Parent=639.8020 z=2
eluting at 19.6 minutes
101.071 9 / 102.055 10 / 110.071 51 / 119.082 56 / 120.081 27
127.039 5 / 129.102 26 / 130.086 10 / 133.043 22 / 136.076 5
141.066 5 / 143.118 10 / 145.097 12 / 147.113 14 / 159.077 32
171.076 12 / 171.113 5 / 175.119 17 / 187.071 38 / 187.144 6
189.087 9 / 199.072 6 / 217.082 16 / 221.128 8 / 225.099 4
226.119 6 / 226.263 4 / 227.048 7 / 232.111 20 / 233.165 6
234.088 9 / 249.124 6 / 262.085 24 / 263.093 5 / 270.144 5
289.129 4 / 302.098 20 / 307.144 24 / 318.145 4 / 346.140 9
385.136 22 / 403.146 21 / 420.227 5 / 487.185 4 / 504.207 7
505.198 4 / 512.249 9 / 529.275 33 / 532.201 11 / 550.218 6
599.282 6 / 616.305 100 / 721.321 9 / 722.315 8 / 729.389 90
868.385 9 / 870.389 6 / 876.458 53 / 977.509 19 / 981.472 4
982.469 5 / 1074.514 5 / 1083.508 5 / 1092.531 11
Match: ESADFLHR(+0.98)M(+15.99)R
Chance of being right: 80%
Could also be: ESADFLH(+15.99)R(+0.98)MR (5%)
Marked peaks (best match):
y1: 175.119
y4: 616.305
y5: 729.389
y6: 876.458
b2: 217.082
b4: 403.146
b5: 550.218
y4-NH3: 599.282
b2-H2O: 199.072
b4-H2O: 385.136
b5-H2O: 532.201
a1: 102.055
a2: 189.087
internal SA-H2O: 141.066
internal SA: 159.077
internal AD: 187.071
immonium H: 110.071
immonium F: 120.081

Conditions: The protease used was trypsin. The data come from Orbitrap Exploris 480.